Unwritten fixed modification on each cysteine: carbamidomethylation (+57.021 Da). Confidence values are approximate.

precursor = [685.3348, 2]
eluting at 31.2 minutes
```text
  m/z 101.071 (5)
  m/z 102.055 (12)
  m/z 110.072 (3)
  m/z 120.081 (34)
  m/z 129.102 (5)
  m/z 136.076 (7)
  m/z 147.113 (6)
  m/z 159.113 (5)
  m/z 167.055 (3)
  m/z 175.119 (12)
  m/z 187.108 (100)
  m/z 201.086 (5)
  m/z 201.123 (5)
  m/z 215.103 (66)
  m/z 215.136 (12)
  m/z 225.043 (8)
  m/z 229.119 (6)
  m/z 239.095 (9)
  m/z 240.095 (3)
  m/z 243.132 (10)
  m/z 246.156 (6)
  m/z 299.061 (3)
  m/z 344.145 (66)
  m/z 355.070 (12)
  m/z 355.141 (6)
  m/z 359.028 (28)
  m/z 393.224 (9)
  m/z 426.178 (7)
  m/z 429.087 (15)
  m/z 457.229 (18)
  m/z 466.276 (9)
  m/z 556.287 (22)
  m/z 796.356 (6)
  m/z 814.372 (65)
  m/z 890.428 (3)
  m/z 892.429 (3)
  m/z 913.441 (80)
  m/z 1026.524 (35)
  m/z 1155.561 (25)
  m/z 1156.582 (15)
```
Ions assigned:
ion	m/z
y1	175.119
y2	246.156
y3	393.224
y7	913.441
y8	1026.524
y9	1155.561
b2	215.103
b3	344.145
b4	457.229
y6-H2O	796.356
a2	187.108
int VE-CO	201.123
int VE	229.119
int EI	243.132
Imm-E	102.055
Imm-F	120.081
Imm-Y	136.076
Sequences that fit:
- DVEIVEEYFAR (high, 99%)
Mods: none
Molecular formula: C62H92N14O21
Calculated mass: 1368.6561 Da
Mass error: -0.8 ppm
Neutral mass: 1368.655 Da

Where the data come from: Species of origin: Homo sapiens. Sample details: run type: fraction series; strain: Hep3B; material: cells; health: hepatocellular carcinoma; method: Q Exactive, data-dependent LC-MS/MS; fraction: fraction 23. Fragment ions were generated by HCD.